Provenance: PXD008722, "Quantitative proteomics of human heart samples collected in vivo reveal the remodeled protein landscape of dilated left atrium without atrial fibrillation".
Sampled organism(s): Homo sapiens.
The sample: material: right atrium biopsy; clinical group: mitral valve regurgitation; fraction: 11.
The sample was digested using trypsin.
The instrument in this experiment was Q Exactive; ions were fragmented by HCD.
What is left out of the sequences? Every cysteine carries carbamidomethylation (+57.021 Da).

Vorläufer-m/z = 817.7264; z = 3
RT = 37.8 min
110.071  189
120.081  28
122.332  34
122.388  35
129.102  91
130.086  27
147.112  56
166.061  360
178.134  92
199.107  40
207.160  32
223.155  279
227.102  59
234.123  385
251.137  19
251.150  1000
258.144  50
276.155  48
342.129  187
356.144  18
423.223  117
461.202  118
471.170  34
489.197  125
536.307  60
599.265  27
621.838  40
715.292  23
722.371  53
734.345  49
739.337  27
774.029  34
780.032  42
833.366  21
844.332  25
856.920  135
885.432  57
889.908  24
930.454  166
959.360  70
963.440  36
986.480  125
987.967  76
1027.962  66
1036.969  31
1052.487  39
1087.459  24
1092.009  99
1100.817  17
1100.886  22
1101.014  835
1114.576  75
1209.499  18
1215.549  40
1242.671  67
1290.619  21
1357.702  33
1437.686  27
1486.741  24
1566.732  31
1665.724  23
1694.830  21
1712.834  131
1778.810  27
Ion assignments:
mz,ion
147.112,y(1)
276.155,y(2)
423.223,y(3)
536.307,y(4)
722.371,y(6)
885.432,y(7)
986.480,y(8)
1114.576,y(9)
1242.671,y(10)
621.838,y(10)^2+
1357.702,y(11)
1486.741,y(12)
1712.834,y(14)
856.920,y(14)^2+
930.454,y(15)^2+
987.967,y(16)^2+
1052.487,y(17)^2+
1101.014,y(18)^2+
734.345,y(18)^3+
780.032,y(19)^3+
251.150,b(2)
739.337,b(6)
1209.499,b(10)
1566.732,b(13)
129.102,y(1)-H2O
130.086,y(1)-NH3
258.144,y(2)-H2O
1694.830,y(14)-H2O
1092.009,y(18)-H2O^2+
223.155,a(2)
199.107,internal PE-CO
227.102,internal PE
342.129,internal PED
356.144,internal PEE
471.170,internal PEED
489.197,internal PEDF
599.265,internal PEEDK
715.292,internal PEDFPE
110.071,immonium H
120.081,immonium F
Top candidate: LHPEDFPEEDKKTYGEIFEK
Estimated probability: 0.99
PTMs: none | Formula: C112H163N25O37 | Precursor error: -2.8 ppm | Intensity explained: 74% | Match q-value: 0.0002 | Species: Homo sapiens | Neutral mass: 2450.157 Da